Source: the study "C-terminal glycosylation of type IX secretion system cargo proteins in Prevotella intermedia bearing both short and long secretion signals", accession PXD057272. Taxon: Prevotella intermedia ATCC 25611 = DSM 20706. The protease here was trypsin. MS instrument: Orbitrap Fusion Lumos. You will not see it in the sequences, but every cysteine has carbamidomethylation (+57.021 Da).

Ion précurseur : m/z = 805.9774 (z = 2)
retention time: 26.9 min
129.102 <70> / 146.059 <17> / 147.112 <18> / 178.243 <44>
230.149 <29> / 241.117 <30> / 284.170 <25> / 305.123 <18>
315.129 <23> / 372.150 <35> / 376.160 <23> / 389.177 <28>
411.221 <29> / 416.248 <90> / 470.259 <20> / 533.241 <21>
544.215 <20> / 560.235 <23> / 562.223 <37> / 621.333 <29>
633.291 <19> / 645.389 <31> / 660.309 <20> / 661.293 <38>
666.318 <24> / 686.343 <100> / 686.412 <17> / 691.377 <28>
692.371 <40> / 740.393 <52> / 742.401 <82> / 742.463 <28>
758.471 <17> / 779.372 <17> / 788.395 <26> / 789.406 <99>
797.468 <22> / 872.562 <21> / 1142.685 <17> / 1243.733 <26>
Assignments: 416.248 y4 | 129.102 y1-18 | 740.393 b7 | 645.389 y6 | 241.117 b2 | 230.149 y2-18 | 470.259 b4 | 147.112 y1 | 758.471 y7
Match: [Delta:H(2)C(2)]-VDKTGNVLITKPATK
Est. probability: 0.85
Not ruled out: other [0.15]
Mods: an acetaldehyde adduct on the N-terminus; Monoisotopic mass: 1609.9403 Da; Matched intensity: 27%; Backbone bonds with an ion: 7 of 14; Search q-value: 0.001; Measured neutral mass: 1609.940 Da; Stretches of unproven order: V1-D2, K3-T4, G5-V7, T10-K11, P12-T14